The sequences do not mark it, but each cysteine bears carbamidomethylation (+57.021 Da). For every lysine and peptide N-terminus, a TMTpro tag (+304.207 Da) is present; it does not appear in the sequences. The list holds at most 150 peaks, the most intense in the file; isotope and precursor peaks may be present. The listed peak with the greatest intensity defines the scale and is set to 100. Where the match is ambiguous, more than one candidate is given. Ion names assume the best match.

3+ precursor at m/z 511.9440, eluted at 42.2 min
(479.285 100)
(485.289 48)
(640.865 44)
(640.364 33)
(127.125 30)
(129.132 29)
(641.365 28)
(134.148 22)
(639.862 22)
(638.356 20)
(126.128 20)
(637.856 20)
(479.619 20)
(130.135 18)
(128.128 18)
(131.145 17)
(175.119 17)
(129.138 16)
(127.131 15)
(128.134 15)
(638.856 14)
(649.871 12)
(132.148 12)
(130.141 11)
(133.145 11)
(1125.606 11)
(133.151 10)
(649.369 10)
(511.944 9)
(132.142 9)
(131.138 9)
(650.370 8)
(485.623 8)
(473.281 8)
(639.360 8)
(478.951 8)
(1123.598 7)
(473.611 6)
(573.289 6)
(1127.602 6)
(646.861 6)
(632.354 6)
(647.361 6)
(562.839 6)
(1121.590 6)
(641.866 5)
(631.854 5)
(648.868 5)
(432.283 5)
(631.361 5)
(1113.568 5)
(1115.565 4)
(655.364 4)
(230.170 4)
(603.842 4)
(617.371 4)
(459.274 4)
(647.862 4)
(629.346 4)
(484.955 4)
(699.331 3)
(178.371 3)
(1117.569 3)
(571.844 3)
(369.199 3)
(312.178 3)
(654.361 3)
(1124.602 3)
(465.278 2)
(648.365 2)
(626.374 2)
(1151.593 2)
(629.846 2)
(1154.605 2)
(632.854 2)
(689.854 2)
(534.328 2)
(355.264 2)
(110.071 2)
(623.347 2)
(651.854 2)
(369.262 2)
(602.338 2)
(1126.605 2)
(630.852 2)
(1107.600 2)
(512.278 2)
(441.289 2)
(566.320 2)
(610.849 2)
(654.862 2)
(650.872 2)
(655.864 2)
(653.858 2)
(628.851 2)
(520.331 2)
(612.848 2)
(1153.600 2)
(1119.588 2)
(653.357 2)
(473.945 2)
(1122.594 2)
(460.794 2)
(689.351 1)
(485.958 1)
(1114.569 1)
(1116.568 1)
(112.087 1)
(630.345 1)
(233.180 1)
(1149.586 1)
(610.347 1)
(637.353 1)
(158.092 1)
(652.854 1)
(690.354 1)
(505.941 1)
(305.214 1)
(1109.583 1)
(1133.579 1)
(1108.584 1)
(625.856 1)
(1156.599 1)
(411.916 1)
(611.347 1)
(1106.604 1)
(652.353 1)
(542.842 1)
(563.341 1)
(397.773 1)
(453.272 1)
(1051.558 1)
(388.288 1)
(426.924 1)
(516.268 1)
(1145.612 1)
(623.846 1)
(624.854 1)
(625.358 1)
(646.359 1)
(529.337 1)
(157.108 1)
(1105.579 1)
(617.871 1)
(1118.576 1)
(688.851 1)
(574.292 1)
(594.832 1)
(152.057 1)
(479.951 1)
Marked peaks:
  175.119 y1
  312.178 y2
  369.199 y3
  516.268 y4
  573.289 y5
  369.262 b1^2
  397.773 b2^2
  157.108 y1-H2O
  158.092 y1-NH3
  699.331 y7-H3PO4
  432.283 b3-H3PO4^2
  460.794 b4-H3PO4^2
  534.328 b5-H3PO4^2
  562.839 b6-H3PO4^2
  479.285 p-H3PO4^3
  505.941 p-H2O^3
  511.944 p^3
  110.071 imm. H
  112.087 imm. R-NH3
  305.214 intact tag
  126.128 tag reporter
  127.125 tag reporter
  127.131 tag reporter
  128.128 tag reporter
  128.134 tag reporter
  129.132 tag reporter
  129.138 tag reporter
  130.135 tag reporter
  130.141 tag reporter
  131.138 tag reporter
  131.145 tag reporter
  132.142 tag reporter
  132.148 tag reporter
  133.145 tag reporter
  133.151 tag reporter
  134.148 tag reporter
  479.619 p-H3PO4^3 13C
  479.951 p-H3PO4^3 13C2
  512.278 p^3 13C
  563.341 b6-H3PO4^2 13C
  574.292 y5 13C
Putative peptide: KGS(+79.97)GFGHR - high
Modifications: phosphorylation on S3
Elemental formula: C52[13C]14H107N16[15N]4O19P
Monoisotopic mass: 1532.8110 Da
Backbone bonds with an ion: 7 of 7
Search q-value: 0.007
Protein match: Gap junction beta-1 protein (Gjb1, P28230)
Residues: 231-238
Species: Mus musculus
Measured neutral mass: 1532.810 Da

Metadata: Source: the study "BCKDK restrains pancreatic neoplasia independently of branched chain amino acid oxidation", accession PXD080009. This sample is of Mus musculus origin. The sample: material: pancreas tissue; extract: phosphopeptide enrichment (Fe-NTA). The peptides result from digestion with trypsin. Acquisition: HCD on Orbitrap Fusion Lumos.